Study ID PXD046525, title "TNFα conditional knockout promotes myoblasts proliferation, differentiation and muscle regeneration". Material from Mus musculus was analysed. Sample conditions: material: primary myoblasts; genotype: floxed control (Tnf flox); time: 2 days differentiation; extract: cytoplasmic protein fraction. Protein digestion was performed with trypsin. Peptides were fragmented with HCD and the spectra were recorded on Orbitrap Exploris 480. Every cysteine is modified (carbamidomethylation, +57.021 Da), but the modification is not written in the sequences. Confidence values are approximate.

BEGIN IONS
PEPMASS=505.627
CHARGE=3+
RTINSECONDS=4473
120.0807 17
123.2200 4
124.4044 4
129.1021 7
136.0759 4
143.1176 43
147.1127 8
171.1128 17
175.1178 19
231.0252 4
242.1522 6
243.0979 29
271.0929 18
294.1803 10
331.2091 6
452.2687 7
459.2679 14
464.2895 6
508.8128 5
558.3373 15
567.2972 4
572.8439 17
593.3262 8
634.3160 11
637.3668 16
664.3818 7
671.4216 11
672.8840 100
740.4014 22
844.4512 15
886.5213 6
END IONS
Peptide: none found